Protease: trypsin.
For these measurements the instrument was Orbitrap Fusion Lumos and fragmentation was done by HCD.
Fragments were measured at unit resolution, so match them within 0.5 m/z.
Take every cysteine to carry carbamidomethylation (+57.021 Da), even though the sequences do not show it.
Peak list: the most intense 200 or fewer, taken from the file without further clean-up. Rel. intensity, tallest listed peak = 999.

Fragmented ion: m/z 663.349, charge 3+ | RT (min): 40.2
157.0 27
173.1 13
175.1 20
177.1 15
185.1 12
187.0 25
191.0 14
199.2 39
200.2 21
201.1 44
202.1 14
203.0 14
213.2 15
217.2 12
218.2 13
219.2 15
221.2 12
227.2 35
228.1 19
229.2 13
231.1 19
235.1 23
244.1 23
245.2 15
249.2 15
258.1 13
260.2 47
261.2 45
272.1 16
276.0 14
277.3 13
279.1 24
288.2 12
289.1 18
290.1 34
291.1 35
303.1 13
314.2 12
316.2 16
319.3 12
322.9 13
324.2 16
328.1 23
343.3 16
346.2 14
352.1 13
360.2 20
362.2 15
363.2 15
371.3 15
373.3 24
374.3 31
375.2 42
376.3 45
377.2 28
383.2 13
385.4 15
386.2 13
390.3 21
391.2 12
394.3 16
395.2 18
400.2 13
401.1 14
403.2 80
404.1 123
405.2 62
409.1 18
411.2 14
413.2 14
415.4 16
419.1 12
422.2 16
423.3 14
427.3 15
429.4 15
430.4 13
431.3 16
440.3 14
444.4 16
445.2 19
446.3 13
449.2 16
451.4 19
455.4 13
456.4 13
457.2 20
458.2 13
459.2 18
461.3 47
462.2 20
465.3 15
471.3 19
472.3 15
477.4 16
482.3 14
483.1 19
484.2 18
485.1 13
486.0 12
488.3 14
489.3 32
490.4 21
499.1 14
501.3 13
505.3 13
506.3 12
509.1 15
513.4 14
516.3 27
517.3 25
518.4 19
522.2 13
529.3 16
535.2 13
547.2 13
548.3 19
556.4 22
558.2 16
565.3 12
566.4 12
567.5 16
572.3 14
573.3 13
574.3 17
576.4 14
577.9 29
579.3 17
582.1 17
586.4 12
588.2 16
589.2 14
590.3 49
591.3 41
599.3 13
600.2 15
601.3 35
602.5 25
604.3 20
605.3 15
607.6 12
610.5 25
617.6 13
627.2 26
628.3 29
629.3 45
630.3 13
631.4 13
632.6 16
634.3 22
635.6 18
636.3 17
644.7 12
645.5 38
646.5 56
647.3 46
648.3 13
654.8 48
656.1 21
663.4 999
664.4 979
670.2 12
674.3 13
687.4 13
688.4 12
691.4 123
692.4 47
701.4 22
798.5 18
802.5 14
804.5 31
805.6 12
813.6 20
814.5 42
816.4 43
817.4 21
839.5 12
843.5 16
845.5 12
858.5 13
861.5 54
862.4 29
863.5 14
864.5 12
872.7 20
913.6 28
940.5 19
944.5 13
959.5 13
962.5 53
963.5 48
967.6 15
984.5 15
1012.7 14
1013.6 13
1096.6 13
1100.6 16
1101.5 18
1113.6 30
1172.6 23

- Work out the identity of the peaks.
  175.1 -> y1 +R, 390.3 -> y3 +QS, 461.3 -> y4 +A, 590.3 -> y5 +E, 691.4 -> y6 +T, 804.5 -> y7 +I, 861.5 -> y8 +G, 962.5 -> y9 +T, 1172.6 -> y11 +PL, 227.2 -> b2 +II, 328.1 -> b3 +T, 457.2 -> b4 +E, 588.2 -> b5 +M, 701.4 -> b6 +I, 816.4 -> b7 +D, 199.2 -> a2, 692.4 -> y6 M+1, 805.6 -> y7 M+1, 817.4 -> b7 M+1, 862.4 -> y8 M+1

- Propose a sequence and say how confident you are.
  {"IITEMIDPLTGITEAQSR": "near certain"}

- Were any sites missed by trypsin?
  Zero.

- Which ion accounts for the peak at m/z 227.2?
  The peak at m/z 227.2 belongs to b2, i.e. the first 2 residues (II), charge 1+.

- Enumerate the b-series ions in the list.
  b2, b3, b4, b5, b6 and b7.

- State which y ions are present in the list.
  y1, y3, y4, y5, y6, y7, y8, y9 and y11.